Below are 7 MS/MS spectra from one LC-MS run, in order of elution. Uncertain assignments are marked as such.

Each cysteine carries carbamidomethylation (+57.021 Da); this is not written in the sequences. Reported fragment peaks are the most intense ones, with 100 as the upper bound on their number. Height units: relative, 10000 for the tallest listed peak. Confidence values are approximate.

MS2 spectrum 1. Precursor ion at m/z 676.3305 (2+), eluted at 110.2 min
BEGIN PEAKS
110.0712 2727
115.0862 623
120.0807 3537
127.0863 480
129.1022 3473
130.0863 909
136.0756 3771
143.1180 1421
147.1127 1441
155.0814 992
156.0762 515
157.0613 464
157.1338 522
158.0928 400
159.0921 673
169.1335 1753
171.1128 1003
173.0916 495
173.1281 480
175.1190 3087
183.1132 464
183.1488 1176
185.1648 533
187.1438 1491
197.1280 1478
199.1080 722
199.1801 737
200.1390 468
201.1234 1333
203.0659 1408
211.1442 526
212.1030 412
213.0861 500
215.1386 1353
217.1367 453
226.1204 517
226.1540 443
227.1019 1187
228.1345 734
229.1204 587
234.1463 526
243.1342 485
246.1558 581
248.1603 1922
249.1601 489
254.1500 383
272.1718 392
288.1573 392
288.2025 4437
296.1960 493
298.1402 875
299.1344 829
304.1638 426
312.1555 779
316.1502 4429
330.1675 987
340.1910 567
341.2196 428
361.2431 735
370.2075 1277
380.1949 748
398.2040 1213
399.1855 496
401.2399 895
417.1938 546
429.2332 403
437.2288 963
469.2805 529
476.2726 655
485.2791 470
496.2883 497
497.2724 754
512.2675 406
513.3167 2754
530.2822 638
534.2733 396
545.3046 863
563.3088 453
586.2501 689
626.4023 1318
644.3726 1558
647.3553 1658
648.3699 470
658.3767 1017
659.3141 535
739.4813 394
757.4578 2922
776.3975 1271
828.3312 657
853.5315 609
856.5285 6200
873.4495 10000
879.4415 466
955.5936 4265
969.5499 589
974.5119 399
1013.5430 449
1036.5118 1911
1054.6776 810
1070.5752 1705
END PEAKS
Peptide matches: {"SDIYPELMDLR": "99%"}
Precursor mass error: -1.9 ppm
Precursor neutral mass: 1350.646 Da
Stretches of unproven order: S1-D2, M8-D9
Matched peaks:
- immonium Y, 136.08
- y1-NH3, 158.09
- y1, 175.12
- b2, 203.07
- a3, 288.16
- y2, 288.20
- b3-H2O, 298.14
- b3, 316.15
- y7 2+, 437.23
- y4, 534.27
- int(PELMD), 586.25
- y5, 647.36
- y6, 776.40
- y7, 873.45
- y8, 1036.51
Likely interfering peptide: SGGPVVVLVQLER, 2+, precursor 676.90. Ions: b4 299.13, y2 304.16, b5 398.20, b6 497.27, y4 545.30, y5 644.37, y6 757.46, y7 856.53, y8 955.59

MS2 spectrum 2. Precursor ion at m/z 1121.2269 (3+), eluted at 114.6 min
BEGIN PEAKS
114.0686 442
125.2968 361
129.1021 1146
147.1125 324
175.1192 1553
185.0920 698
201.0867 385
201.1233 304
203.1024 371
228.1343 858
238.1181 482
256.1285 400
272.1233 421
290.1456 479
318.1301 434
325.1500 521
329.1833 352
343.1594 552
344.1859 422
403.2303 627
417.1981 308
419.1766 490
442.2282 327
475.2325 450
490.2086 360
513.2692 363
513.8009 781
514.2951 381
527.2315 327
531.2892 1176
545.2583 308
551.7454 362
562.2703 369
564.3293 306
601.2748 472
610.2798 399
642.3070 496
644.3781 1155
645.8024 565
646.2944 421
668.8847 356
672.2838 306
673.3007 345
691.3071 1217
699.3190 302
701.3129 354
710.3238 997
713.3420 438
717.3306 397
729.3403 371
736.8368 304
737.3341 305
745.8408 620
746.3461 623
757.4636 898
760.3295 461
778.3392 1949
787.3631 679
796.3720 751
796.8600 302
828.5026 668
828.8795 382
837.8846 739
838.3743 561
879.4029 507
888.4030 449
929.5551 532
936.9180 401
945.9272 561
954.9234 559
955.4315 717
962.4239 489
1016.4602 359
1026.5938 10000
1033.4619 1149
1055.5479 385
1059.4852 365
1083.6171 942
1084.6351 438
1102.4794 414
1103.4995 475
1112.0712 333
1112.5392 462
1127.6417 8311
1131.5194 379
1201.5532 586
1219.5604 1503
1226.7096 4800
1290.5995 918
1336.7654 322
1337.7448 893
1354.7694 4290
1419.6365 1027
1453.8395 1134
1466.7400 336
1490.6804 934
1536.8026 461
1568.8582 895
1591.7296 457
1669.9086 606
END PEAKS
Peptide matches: {"MKGSASESPSASVAEATTTDVQVTPTALLQLDR": "99%"}
Precursor mass error: -3.9 ppm
Precursor neutral mass: 3360.659 Da
Stretches of unproven order: M1-A5, P9-S10, S12-V13, P25-T26
Matched peaks:
- y1, 175.12
- int(SP), 185.09
- int(AE), 201.09
- int(VT), 201.12
- int(TT), 203.10
- int(VQ), 228.13
- b5 2+, 238.12
- int(PSA), 256.13
- int(SPS), 272.12
- y2, 290.15
- int(TTD), 318.13
- int(QVT), 329.18
- int(DVQ), 343.16
- y3, 403.23
- int(TTDV), 417.20
- int(TTTD), 419.18
- int(DVQV), 442.23
- b5, 475.23
- int(PSASVA), 513.27
- y9 2+, 513.80
- y4, 531.29
- b12-H2O 2+, 551.75
- b6, 562.27
- y10 2+, 564.33
- b13-H2O 2+, 601.27
- b13 2+, 610.28
- y5, 644.38
- b14 2+, 645.80
- y12-H2O 2+, 668.88
- b7-H2O, 673.30
- b7, 691.31
- b15-H2O 2+, 701.31
- b15 2+, 710.32
- b16-H2O 2+, 736.84
- b16-NH3 2+, 737.33
- b16 2+, 745.84
- b16 2+ 13C, 746.35
- y6, 757.46
- b8-H2O, 760.33
- b8, 778.34
- b17-H2O 2+, 787.36
- b17 2+, 796.37
- y7, 828.50
- b18-H2O 2+, 837.88
- b18-NH3 2+, 838.37
- b19-H2O 2+, 888.40
- b20-H2O 2+, 945.93
- b20 2+, 954.92
- b20 2+ 13C, 955.43
- b10, 962.42
- y9, 1026.59
- b11, 1033.46
- b22-H2O 2+, 1059.49
- b12-H2O, 1102.48
- y10, 1127.64
- b13-H2O, 1201.55
- b13, 1219.56
- y11, 1226.71
- b14, 1290.60
- y12-H2O, 1336.77
- y12-NH3, 1337.74
- y12, 1354.77
- b15, 1419.64
- y13, 1453.84
- b16, 1490.68
- y14, 1568.86
- b17, 1591.73
- y15, 1669.91

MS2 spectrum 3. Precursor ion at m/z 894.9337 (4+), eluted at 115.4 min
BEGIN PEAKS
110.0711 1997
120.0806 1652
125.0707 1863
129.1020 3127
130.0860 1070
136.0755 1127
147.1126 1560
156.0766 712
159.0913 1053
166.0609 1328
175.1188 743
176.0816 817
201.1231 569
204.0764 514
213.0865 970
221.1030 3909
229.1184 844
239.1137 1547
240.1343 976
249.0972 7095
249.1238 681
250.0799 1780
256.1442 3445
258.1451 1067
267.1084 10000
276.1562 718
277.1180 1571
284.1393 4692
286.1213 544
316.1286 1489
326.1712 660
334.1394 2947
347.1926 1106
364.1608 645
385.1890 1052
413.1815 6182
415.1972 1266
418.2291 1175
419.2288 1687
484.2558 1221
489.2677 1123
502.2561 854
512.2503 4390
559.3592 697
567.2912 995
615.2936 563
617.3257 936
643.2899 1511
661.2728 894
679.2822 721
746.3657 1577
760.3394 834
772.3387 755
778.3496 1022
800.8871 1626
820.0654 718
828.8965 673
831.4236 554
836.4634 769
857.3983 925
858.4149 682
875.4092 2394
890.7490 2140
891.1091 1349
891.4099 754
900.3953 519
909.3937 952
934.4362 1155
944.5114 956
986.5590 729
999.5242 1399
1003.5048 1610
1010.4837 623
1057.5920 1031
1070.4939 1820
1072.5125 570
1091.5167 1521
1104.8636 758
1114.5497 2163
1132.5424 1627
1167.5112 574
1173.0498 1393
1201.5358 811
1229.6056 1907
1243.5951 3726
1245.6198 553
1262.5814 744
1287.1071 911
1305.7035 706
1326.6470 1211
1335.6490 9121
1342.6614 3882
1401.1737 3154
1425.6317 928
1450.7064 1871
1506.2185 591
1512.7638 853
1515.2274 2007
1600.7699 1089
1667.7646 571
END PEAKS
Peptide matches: {"KLEMSELLLQQFSSQSSAAGGNEQLQHAMEER": "60%"}
Precursor neutral mass: 3575.706 Da
Matched peaks:
- immonium H, 110.07
- immonium F, 120.08
- y1, 175.12
- y3-H2O, 415.20
- b4-H2O, 484.26
- y6, 772.34
- b7, 831.42
- y7, 900.40
- b8, 944.51
- b9, 1057.59
Likely interfering peptide: EHPWEVMPDLYFYRDPEEIEKEEQAAAEK, 4+, precursor 895.42. Ions: y1 147.11, b2 267.11, y2 276.16, y3 347.19, b3 364.16, y4 418.23, y5 489.27, y6 617.33, b5 679.28, y7 746.37, b6 778.35, y8 875.41, b7 909.39, y9 1003.50, y10 1132.54, y11 1245.62, y14 1600.77

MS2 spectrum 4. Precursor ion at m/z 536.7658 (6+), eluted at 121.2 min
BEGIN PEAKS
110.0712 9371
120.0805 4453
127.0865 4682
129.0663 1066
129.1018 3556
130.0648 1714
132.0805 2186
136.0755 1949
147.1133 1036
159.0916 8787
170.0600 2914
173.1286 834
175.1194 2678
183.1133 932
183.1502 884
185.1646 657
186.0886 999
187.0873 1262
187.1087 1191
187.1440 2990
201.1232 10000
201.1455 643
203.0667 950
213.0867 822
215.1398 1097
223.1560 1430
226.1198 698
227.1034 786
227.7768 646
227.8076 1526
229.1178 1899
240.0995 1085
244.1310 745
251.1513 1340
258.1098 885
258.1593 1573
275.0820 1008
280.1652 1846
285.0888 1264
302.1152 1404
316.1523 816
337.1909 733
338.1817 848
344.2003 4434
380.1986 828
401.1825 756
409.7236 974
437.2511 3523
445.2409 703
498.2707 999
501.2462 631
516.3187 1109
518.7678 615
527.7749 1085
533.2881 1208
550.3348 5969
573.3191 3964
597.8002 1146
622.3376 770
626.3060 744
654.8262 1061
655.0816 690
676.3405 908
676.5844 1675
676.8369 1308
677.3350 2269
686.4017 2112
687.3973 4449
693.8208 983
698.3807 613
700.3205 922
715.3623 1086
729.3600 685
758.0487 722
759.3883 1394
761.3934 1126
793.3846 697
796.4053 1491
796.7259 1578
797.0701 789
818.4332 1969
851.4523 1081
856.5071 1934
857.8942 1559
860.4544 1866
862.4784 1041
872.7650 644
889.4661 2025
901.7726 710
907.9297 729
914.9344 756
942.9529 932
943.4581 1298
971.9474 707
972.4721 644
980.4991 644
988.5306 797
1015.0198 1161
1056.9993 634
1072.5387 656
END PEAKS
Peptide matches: {"VWDLSDIDKDGHLDRDEFAVAMHLVYR": "98%"}
Precursor mass error: +0.2 ppm
Precursor neutral mass: 3214.551 Da
Stretches of unproven order: V1-D3, L4-I7, G11-A19
Matched peaks:
- immonium H, 110.07
- immonium F, 120.08
- immonium Y, 136.08
- immonium W, 159.09
- y1, 175.12
- a2, 258.16
- int(DLS), 316.15
- y2, 338.18
- y5 2+, 344.20
- b3, 401.18
- y6 2+, 409.72
- y3, 437.25
- y7 2+, 445.24
- y4, 550.33
- y5, 687.40
- y18 3+, 715.36
- y19 3+, 758.05
- y20 3+, 796.41
- y6, 818.43
- y7, 889.47
- y8, 988.53
- y17 2+, 1015.02
- b9, 1072.54

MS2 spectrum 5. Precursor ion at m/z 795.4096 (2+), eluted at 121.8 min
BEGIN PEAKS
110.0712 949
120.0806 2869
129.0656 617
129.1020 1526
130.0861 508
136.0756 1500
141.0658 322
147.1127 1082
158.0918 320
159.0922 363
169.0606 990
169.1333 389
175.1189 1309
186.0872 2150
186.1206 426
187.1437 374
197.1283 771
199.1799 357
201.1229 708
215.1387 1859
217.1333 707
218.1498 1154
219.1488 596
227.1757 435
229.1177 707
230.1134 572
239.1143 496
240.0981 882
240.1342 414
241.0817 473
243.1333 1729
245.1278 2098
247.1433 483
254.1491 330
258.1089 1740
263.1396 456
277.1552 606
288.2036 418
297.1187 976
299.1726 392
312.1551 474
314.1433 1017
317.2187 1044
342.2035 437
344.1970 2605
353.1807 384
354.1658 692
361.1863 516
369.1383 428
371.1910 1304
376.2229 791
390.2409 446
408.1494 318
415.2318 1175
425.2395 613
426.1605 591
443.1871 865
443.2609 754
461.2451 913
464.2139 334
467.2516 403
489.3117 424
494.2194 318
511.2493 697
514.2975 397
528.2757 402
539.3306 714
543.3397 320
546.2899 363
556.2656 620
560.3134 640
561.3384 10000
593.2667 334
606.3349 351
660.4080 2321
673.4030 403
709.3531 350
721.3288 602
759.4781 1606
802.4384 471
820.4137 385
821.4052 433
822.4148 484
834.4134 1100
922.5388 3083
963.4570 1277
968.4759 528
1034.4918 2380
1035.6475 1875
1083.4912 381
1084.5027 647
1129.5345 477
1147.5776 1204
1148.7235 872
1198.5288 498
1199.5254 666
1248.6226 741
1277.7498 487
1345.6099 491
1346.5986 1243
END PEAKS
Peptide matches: {"LDLTLAELQEMASR": "99%"}
Precursor mass error: -5.3 ppm
Precursor neutral mass: 1588.805 Da
Stretches of unproven order: L1-D2, E10-S13
Matched peaks:
- y1-NH3, 158.09
- y1, 175.12
- a2, 201.12
- b2, 229.12
- b3, 342.20
- b4-H2O, 425.24
- y5, 593.27
- y6, 721.33
- y7, 834.41
- y8, 963.46
- y9, 1034.49
- y10, 1147.58
- y11, 1248.62
Likely interfering peptide: GQQELLYVVPFVAK, 2+, precursor 795.95. Ions: y1 147.11, b2 186.09, y2 218.15, b3 314.14, y3 317.22, b4 443.19, y5 561.34, y6 660.41, y7 759.48, y8 922.54, y11 1277.75

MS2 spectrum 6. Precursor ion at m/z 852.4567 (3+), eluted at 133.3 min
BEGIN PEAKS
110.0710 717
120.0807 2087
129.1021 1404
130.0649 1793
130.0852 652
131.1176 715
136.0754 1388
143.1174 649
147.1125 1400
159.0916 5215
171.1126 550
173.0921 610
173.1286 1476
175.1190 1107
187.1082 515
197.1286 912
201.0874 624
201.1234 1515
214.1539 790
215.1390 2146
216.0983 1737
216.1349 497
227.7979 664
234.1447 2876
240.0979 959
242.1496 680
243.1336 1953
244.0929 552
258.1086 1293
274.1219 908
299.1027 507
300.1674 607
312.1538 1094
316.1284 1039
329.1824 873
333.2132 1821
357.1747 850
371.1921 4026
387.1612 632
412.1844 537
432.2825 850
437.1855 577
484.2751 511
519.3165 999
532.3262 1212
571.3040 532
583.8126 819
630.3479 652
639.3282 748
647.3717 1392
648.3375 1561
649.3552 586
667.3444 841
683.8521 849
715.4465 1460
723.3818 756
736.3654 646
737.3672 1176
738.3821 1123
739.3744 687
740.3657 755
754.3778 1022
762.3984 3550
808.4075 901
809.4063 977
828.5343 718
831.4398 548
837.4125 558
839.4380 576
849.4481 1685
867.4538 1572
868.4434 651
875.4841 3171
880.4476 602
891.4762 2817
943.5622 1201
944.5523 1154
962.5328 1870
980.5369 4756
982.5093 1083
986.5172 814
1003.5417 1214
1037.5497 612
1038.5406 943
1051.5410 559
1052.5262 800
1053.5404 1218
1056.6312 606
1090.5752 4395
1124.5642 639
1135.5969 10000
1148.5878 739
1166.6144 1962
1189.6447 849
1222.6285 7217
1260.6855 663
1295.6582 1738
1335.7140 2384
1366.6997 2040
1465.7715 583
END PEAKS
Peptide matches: {"ELSSLHSLLWEAVSQLDQSVVSK": "90%"}
Precursor mass error: +8.0 ppm
Precursor neutral mass: 2554.348 Da
Stretches of unproven order: E1-L2, S3-H6
Matched peaks:
- immonium H, 110.07
- y1-H2O, 129.10
- y1-NH3, 130.09
- int(AV-CO), 143.12
- y1, 147.11
- immonium W, 159.09
- int(AV), 171.11
- int(EA-CO), 173.09
- int(LS-CO), 173.13
- int(VS), 187.11
- int(EA), 201.09
- int(LS), 201.12
- int(QL-CO), 214.15
- a2, 215.14
- int(SQ), 216.10
- y2-H2O, 216.13
- y2, 234.14
- int(QL), 242.15
- b2, 243.13
- int(DQ), 244.09
- b3-H2O, 312.15
- int(WE), 316.13
- int(SQL), 329.18
- y3, 333.21
- int(QLD), 357.17
- y4, 432.28
- y5, 519.32
- b10 2+, 583.81
- y6-NH3, 630.35
- b11-H2O 2+, 639.33
- y6, 647.37
- b11 2+, 648.34
- b6, 667.34
- b12 2+, 683.85
- b7-H2O, 736.37
- b7, 754.38
- y7, 762.40
- b8-H2O, 849.45
- b8, 867.45
- y8, 875.48
- b9-H2O, 962.53
- b9, 980.54
- y9-NH3, 986.52
- y9, 1003.54
- b19-H2O 2+, 1053.54
- y10, 1090.58
- b10, 1166.61
- y11, 1189.64
- y12, 1260.69
- b11, 1295.66
- b12, 1366.70
- b13, 1465.77
Likely interfering peptide: LEQISPFPFDLIMR, 2+, precursor 853.45. Ions: y1 175.12, b3 371.19, b4 484.28, y4 532.33, y7 891.48, y8 1038.54, y9 1135.60, y10 1222.63, y11 1335.71

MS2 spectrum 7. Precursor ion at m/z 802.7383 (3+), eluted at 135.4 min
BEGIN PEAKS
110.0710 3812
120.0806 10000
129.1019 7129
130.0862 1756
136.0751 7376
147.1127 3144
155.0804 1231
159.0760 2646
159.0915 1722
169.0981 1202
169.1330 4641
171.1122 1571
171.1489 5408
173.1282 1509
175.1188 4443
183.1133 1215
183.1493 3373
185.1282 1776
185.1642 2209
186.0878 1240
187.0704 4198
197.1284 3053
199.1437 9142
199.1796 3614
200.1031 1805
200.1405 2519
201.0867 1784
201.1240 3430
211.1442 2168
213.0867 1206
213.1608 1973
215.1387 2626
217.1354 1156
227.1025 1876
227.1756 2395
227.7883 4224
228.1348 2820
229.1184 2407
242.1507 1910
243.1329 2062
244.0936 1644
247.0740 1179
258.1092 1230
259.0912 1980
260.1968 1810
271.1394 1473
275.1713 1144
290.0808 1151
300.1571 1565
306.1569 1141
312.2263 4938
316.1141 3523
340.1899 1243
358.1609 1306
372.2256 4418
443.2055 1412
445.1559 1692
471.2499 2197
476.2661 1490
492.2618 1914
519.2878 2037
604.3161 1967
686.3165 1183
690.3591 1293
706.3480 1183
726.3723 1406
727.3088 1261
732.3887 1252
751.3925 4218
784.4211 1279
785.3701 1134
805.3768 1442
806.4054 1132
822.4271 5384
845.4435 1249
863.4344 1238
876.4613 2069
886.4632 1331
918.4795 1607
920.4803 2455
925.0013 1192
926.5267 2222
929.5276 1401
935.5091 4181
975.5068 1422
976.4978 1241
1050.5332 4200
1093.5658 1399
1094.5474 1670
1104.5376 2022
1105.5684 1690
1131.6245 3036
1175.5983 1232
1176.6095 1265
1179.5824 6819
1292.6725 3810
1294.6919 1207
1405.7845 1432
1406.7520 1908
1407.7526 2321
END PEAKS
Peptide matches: {"DAEELAAQLQMLFSKFPDPAGK": "90%"}
Precursor mass error: -0.3 ppm
Precursor neutral mass: 2405.193 Da
Stretches of unproven order: D1-A2, L5-L12, F13-D18, A20-G21
Matched peaks:
- immonium F, 120.08
- y1-H2O, 129.10
- y1-NH3, 130.09
- y1, 147.11
- a2, 159.08
- b2, 187.07
- y3, 275.17
- b3, 316.11
- y4, 372.23
- b4, 445.16
- y15-NH3 2+, 845.44
- y10, 1093.57

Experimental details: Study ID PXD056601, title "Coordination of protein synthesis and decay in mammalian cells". Sample organism: Mus musculus. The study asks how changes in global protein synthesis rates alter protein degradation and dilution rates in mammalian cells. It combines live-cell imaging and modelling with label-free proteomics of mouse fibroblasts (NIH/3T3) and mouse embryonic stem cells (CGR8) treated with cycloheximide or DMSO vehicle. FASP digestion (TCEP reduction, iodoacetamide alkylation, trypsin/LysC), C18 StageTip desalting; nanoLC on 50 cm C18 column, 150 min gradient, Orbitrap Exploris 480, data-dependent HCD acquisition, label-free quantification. Protease for the digest: trypsin. The mass spectrometer used was Orbitrap Exploris 480, with HCD as the fragmentation method.